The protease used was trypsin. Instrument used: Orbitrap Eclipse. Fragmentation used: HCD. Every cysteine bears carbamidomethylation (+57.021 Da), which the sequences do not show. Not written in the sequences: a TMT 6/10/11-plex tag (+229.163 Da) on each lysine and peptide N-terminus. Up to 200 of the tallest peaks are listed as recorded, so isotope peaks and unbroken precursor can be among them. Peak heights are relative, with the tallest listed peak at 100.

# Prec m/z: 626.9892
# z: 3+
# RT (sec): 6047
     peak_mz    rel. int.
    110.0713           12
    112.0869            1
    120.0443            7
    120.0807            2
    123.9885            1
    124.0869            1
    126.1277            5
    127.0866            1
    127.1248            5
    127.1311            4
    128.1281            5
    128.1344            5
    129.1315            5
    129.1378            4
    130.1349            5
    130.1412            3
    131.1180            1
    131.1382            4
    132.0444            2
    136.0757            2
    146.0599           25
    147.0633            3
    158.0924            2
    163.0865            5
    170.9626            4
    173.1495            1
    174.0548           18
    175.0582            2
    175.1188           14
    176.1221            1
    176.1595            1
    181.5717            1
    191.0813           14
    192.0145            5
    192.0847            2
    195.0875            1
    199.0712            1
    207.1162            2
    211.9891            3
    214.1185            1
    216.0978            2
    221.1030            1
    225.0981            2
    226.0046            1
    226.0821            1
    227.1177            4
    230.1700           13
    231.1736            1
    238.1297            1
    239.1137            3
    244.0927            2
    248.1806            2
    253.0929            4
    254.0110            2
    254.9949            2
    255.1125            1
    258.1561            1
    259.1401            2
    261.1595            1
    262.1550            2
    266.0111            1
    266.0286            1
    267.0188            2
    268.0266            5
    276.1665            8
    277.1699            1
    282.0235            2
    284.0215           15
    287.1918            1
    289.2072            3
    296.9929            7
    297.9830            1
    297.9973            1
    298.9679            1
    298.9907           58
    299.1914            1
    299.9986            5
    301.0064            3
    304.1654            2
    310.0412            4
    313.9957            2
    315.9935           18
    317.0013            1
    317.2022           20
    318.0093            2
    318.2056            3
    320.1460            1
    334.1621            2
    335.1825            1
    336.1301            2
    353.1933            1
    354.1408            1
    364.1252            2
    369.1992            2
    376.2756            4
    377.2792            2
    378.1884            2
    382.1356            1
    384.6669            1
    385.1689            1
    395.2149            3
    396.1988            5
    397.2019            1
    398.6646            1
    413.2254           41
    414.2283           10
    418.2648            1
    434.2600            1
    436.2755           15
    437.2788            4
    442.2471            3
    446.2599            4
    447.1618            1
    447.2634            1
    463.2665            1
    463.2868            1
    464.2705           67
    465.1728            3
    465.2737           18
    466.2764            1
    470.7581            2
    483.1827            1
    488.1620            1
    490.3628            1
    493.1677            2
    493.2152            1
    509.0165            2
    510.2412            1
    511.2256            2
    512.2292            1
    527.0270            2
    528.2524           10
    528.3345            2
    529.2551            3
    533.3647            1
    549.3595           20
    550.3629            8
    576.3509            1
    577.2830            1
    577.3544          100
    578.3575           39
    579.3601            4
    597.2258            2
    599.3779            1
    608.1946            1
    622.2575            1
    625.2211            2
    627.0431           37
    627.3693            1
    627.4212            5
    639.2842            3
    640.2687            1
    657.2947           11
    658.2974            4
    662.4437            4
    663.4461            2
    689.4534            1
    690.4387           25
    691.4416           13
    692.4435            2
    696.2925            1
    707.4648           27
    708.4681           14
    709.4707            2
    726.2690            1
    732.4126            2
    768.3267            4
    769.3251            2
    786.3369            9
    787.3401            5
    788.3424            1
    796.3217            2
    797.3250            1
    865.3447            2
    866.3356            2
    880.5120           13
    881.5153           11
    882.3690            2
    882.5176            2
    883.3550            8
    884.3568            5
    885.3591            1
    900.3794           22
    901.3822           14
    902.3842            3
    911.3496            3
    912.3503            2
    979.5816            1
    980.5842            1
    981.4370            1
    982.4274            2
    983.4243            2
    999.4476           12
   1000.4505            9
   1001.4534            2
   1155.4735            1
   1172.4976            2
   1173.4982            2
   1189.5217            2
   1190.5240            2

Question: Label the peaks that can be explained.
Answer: H immonium = 110.0713, R-NH3 immonium = 112.0869, F immonium = 120.0807, reporter = 126.1277, reporter = 127.1248, reporter = 127.1311, reporter = 128.1281, reporter = 128.1344, reporter = 129.1315, reporter = 129.1378, reporter = 130.1349, reporter = 130.1412, reporter = 131.1382, y1-NH3 = 158.0924, y1 = 175.1188, y1 M+1 = 176.1221, y3²⁺ = 207.1162, VN internal = 214.1185, NE-CO internal = 216.0978, HT-H2O internal = 221.1030, DH-CO internal = 225.0981, NE-H2O internal = 226.0821, cleaved tag = 230.1700, cleaved tag M+1 = 231.1736, HT internal = 239.1137, NE internal = 244.0927, DH internal = 253.0929, y2-H2O = 258.1561, y2-NH3 = 259.1401, FL internal = 261.1595, y2 = 276.1665, y2 M+1 = 277.1699, a1 = 289.2072, IW(+3.99) internal = 304.1654, b1 = 317.2022, b1 M+1 = 318.2056, y5-H2O²⁺ = 320.1460, DHT-H2O internal = 336.1301, DHT internal = 354.1408, EDH-H2O internal = 364.1252, EDH internal = 382.1356, y6-H2O²⁺ = 384.6669, y6-H2O²⁺ M+1 = 385.1689, y3-H2O = 395.2149, y3-NH3 = 396.1988, y3-NH3 M+1 = 397.2019, y3 = 413.2254, y3 M+1 = 414.2283, a2 = 436.2755, a2 M+1 = 437.2788, b2-H2O = 446.2599, b2-H2O M+1 = 447.2634, b2 = 464.2705, b2 M+1 = 465.2737, b2 M+2 = 466.2764, EDHT internal = 483.1827, NEED internal = 488.1620, y4-H2O = 510.2412, y4-NH3 = 511.2256, y4-NH3 M+1 = 512.2292, y4 = 528.2524, y4 M+1 = 529.2551, a3 = 549.3595, a3 M+1 = 550.3629, b3 = 577.3544, b3 M+1 = 578.3575, b3 M+2 = 579.3601, y5-H2O = 639.2842, y5-NH3 = 640.2687, y5 = 657.2947, y5 M+1 = 658.2974, a4 = 662.4437, a4 M+1 = 663.4461, b4 = 690.4387, b4 M+1 = 691.4416, b4 M+2 = 692.4435, y6-H2O = 768.3267, y6-H2O M+1 = 769.3251, y6 = 786.3369, y6 M+1 = 787.3401, y6 M+2 = 788.3424, b5 = 880.5120, b5 M+1 = 881.5153, y7-H2O = 882.3690, b5 M+2 = 882.5176, y7-NH3 = 883.3550, y7-NH3 M+1 = 884.3568, y7-NH3 M+2 = 885.3591, y7 = 900.3794, y7 M+1 = 901.3822, y7 M+2 = 902.3842, b6 = 979.5816, b6 M+1 = 980.5842, y8-H2O = 981.4370, y8-NH3 = 982.4274, y8-NH3 M+1 = 983.4243, y8 = 999.4476, y8 M+1 = 1000.4505, y8 M+2 = 1001.4534, y9-NH3 = 1172.4976, y9-NH3 M+1 = 1173.4982, y9 = 1189.5217, y9 M+1 = 1190.5240

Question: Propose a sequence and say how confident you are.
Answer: SFLIW(+3.99)VNEEDHTR (90%)

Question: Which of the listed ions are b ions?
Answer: b1, b2, b3, b4, b5 and b6.